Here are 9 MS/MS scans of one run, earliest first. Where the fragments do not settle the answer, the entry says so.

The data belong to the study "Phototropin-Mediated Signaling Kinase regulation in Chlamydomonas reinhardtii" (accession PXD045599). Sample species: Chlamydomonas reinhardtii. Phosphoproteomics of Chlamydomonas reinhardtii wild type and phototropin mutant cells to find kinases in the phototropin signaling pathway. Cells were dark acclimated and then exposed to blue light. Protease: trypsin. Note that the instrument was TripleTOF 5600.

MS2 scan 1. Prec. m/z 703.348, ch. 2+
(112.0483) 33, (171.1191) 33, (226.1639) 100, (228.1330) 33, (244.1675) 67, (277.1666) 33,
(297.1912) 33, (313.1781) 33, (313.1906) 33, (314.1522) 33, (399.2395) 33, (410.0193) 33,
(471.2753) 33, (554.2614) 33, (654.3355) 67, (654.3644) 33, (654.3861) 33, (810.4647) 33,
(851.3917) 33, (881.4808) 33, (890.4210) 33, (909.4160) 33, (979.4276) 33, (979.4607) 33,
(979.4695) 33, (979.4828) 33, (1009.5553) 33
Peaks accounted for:
- 244.1675: y2 +PK
- 851.3917: y8
- 979.4607: y10 +AG
- 554.2614: y12²⁺ +GA
- 228.1330: b3 +IGG
- 313.1906: y3-H3PO4
- 890.4210: y9-H2O
- 881.4808: y10-H3PO4
- 1009.5553: y12-H3PO4
- 654.3644: precursor-H3PO4²⁺
- 297.1912: internal APK
Hits:
1. IGGAGAAGGSAPKS[Phospho]PK - 0.85
Modified residues: phosphorylation on S14; Share of listed intensity explained: 39%; Bond coverage: 5 of 15; Protein's organism: Chlamydomonas reinhardtii; Neutral mass: 1404.681 Da

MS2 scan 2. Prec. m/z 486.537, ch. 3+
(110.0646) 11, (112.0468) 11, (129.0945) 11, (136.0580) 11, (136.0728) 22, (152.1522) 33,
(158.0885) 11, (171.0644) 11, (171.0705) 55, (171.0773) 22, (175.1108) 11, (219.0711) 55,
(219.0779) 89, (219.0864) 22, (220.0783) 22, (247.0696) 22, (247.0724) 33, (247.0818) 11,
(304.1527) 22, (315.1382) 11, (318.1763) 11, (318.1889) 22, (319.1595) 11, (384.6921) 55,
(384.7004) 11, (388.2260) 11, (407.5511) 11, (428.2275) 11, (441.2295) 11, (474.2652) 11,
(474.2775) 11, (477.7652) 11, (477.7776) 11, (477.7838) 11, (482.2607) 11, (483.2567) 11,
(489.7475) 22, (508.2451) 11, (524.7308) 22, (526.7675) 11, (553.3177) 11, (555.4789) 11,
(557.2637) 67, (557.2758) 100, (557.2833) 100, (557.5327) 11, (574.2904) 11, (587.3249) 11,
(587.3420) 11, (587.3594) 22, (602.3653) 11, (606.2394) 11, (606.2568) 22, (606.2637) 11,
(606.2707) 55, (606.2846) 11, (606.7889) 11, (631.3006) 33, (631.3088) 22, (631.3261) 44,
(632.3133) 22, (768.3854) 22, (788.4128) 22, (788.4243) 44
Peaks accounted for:
- 574.2904: y5
- 631.3088: y6 +G
- 768.3854: y7 +H
- 384.6921: y7²⁺
- 441.2295: y8²⁺ +I
- 524.7308: y9²⁺ +S[Phospho]
- 606.2637: y10²⁺ +Y
- 247.0724: b2 +DM
- 428.2275: y4-NH3
- 557.2637: y5-NH3
- 557.2758: y10-H3PO4²⁺
- 219.0779: a2
- 136.0728: imm(Y)
Hits:
1. DMYS[Phospho]IHGEQAAR - 0.98
Modified residues: phosphorylation on S4; Share of listed intensity explained: 32%; Bond coverage: 6 of 11; Protein's organism: Chlamydomonas reinhardtii; Neutral mass: 1456.589 Da

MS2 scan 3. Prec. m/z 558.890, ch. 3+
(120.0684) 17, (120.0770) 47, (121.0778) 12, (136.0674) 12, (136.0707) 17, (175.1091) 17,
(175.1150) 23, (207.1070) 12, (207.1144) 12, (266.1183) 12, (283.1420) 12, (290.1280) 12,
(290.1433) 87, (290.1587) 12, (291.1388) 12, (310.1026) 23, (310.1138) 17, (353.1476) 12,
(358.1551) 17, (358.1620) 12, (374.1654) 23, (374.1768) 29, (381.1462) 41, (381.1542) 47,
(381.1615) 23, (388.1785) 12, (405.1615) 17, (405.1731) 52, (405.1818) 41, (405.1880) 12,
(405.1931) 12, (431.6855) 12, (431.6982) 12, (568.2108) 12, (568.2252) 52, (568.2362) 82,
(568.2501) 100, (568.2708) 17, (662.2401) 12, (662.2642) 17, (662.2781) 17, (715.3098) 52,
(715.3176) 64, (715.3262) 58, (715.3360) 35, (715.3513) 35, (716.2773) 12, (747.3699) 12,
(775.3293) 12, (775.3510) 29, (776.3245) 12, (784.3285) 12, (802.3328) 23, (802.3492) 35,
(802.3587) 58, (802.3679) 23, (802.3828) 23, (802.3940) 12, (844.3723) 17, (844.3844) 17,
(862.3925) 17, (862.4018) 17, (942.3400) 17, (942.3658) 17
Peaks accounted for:
- 290.1433: y2 +DR
- 405.1731: y3 +D
- 568.2362: y4 +Y
- 715.3098: y5 +F
- 358.1551: y5²⁺
- 802.3328: y6 +S
- 310.1138: b3 +DGH
- 381.1542: b4 +A
- 784.3285: y6-H2O
- 662.2642: b7-H3PO4
- 775.3293: b8-H3PO4
- 388.1785: b8-H3PO4²⁺
- 942.3400: b9-H2O
- 431.6855: b9-H3PO4²⁺
Hits:
1. DGHAPDS[Phospho]LSFYDDR - 0.98
Modified residues: phosphorylation on S7; Share of listed intensity explained: 28%; Bond coverage: 7 of 13; Protein's organism: Chlamydomonas reinhardtii; Neutral mass: 1673.648 Da

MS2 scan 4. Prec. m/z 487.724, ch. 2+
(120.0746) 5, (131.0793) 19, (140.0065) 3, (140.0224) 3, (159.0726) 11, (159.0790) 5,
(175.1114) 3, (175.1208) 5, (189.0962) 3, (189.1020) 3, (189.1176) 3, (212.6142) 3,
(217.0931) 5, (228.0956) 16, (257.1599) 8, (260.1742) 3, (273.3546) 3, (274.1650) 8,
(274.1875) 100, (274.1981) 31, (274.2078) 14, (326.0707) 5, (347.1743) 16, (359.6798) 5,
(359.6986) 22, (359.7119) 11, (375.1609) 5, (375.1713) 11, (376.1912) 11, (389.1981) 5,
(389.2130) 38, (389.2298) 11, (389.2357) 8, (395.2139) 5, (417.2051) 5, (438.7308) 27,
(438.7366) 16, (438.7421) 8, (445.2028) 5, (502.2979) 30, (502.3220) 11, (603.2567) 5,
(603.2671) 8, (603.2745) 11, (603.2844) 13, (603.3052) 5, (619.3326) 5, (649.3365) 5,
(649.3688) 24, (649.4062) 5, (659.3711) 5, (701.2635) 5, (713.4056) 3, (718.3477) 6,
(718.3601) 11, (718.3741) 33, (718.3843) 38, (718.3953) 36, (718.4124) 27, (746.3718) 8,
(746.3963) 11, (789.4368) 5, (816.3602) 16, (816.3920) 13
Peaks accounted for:
- 175.1208: y1 +R
- 274.1875: y2 +V
- 389.2130: y3 +D
- 502.2979: y4 +L
- 649.3688: y5 +F
- 816.3602: y6 +S[Phospho]
- 159.0790: b2 +SA
- 326.0707: b3 +S[Phospho]
- 701.2635: b6 +FLD
- 257.1599: y2-NH3
- 718.3843: y6-H3PO4
- 359.6986: y6-H3PO4²⁺
- 789.4368: y7-H3PO4
- 395.2139: y7-H3PO4²⁺
- 228.0956: b3-H3PO4
- 375.1713: b4-H3PO4
- 603.2745: b6-H3PO4
- 131.0793: a2
- 438.7308: precursor-H3PO4²⁺
Hits:
1. SAS[Phospho]FLDVR - 0.99
Modified residues: phosphorylation on S3; Share of listed intensity explained: 48%; Bond coverage: 6 of 7; Protein's organism: Chlamydomonas reinhardtii; Neutral mass: 973.433 Da

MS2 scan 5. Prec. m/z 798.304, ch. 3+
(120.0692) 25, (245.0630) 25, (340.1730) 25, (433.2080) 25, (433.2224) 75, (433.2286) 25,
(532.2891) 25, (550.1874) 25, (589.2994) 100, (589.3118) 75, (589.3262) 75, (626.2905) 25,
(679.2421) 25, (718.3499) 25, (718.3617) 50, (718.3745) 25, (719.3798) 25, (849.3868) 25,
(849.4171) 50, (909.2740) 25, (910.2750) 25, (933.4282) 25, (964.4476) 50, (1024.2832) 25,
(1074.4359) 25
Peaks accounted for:
- 433.2224: y4
- 532.2891: y5 +V
- 589.2994: y6 +G
- 718.3499: y7 +E
- 849.3868: y8 +M
- 1024.2832: b10
Hits:
1. GPGGS[Phospho]DDEDNFEEDMEGVSNGR - 0.90
Modified residues: phosphorylation on S5; Share of listed intensity explained: 30%; Bond coverage: 6 of 21; Protein's organism: Chlamydomonas reinhardtii; Neutral mass: 2391.890 Da

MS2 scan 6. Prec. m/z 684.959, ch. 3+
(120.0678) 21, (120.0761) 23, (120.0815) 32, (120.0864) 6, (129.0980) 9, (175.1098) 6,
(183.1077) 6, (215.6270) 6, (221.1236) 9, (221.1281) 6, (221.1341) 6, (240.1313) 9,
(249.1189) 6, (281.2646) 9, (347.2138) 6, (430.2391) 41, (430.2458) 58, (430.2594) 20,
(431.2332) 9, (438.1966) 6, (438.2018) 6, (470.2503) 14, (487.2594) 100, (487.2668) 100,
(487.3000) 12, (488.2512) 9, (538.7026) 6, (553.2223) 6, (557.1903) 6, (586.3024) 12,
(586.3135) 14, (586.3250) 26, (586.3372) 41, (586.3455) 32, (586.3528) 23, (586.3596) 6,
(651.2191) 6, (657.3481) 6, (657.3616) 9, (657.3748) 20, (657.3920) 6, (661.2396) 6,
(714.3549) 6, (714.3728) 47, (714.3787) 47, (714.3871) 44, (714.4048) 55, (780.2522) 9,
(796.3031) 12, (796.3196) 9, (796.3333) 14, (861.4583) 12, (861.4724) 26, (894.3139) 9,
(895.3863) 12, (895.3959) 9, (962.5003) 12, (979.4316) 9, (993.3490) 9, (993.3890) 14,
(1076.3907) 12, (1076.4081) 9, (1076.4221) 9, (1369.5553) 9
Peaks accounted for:
- 430.2391: y4
- 215.6270: y4²⁺
- 487.2594: y5 +G
- 586.3250: y6 +V
- 657.3616: y7 +A
- 714.3871: y8 +G
- 861.4583: y9 +F
- 431.2332: y9²⁺
- 962.5003: y10 +T
- 240.1313: b3-H3PO4
- 780.2522: b7-H3PO4
- 993.3490: b10-H3PO4
- 1369.5553: b14-H3PO4
- 120.0815: imm(F)
Hits:
1. S[Phospho]LGS[Phospho]EDEGGVTFGAVGPTGR - 0.90
Modified residues: phosphorylation on S1 and phosphorylation on S4; Share of listed intensity explained: 28%; Bond coverage: 7 of 19; Protein's organism: Chlamydomonas reinhardtii; Neutral mass: 2051.855 Da

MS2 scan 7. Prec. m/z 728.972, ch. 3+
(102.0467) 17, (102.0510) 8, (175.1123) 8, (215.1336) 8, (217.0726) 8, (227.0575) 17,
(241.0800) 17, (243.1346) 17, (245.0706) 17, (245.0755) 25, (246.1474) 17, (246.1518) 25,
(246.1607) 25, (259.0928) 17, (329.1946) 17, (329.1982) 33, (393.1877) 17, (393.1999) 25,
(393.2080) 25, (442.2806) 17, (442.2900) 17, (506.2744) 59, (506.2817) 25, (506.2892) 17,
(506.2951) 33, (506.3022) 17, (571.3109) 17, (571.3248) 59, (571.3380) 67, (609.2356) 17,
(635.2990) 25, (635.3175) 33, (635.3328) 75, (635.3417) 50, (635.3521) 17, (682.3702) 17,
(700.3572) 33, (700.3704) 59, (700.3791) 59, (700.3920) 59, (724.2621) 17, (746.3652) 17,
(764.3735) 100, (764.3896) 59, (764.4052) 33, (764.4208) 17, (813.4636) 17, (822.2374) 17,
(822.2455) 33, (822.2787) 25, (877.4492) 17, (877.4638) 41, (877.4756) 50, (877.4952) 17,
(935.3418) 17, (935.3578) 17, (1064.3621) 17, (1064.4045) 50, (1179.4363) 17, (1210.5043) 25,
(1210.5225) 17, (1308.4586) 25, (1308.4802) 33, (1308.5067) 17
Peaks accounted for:
- 246.1518: y2 +AR
- 393.1877: y3 +M[Oxidation]
- 506.2744: y4 +L
- 635.3175: y5 +E
- 764.3735: y6 +E
- 877.4492: y7 +L
- 822.2374: b7
- 1064.3621: b9 +LE
- 329.1946: y3-CH4SO
- 442.2806: y4-CH4SO
- 571.3248: y5-CH4SO
- 609.2356: b6-H3PO4
- 724.2621: b7-H3PO4
Hits:
1. DASHS[Phospho]EDLEDELEELM[Oxidation]AR - 0.55
2. DAS[Phospho]HSEDLEDELEELM[Oxidation]AR - 0.45
The doubt is over which residue is modified.
Protein's organism: Chlamydomonas reinhardtii; Neutral mass: 2183.894 Da

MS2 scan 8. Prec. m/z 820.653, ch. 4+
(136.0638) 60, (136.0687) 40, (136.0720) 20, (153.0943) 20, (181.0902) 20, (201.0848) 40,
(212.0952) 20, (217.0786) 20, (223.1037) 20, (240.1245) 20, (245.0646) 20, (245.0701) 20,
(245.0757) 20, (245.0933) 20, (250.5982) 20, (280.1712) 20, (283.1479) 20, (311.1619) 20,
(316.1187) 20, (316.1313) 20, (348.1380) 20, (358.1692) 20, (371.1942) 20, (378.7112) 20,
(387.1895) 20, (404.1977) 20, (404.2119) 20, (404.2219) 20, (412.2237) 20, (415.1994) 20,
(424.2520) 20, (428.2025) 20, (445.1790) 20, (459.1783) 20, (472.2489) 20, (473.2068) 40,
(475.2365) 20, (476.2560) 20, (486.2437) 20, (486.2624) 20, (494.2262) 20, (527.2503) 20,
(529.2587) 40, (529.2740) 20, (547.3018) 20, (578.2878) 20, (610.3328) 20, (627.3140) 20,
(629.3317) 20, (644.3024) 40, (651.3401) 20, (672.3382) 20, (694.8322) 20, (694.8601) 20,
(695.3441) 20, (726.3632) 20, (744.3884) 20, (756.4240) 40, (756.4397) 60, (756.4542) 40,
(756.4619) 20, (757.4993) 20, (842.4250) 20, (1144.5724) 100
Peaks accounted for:
- 404.2119: y4
- 756.4240: y8
- 378.7112: y8²⁺
- 1144.5724: y12
- 694.8322: y14²⁺ +PM[Oxidation]
- 744.3884: y15²⁺ +V
- 371.1942: b4
- 529.2587: b6 +SA
- 842.4250: b9 +VDV
- 387.1895: y4-NH3
- 316.1313: internal PM[Oxidation]A
- 415.1994: internal VPM[Oxidation]A
- 424.2520: internal PLAAA
- 136.0720: imm(Y)
Hits:
1. AVAESAVDVESYVDELDVPM[Oxidation]AESTPLAAAGEK - 0.90
Modified residues: oxidation on M20; Share of listed intensity explained: 25%; Bond coverage: 8 of 31; Protein's organism: Chlamydomonas reinhardtii; Neutral mass: 3278.583 Da

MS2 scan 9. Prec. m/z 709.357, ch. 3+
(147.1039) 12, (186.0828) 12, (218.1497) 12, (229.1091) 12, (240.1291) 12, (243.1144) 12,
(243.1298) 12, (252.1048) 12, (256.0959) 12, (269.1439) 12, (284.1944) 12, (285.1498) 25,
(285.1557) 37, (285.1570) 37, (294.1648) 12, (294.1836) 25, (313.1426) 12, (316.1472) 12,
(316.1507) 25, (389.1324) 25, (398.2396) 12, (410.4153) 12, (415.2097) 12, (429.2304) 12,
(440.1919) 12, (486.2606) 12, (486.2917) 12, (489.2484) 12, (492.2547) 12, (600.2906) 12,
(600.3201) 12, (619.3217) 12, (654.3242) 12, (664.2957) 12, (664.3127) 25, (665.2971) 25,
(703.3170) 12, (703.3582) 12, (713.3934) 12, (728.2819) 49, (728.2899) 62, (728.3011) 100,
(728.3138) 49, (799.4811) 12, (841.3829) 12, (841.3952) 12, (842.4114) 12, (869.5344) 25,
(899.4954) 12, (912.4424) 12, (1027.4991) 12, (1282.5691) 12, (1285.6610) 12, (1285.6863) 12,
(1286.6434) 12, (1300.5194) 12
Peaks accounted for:
- 294.1836: y2 +FK
- 728.2899: y6
- 841.3829: y7 +L
- 1300.5194: y12
- 285.1557: b3 +NAV
- 398.2396: b4 +L
- 600.2906: b6 +SD
- 713.3934: b7 +I
- 664.2957: y6-CH4SO
Hits:
1. NAVLSDILGSEDALGDM[Oxidation]DFK - 0.90
Modified residues: oxidation on M17; Share of listed intensity explained: 19%; Bond coverage: 8 of 19; Neutral mass: 2125.049 Da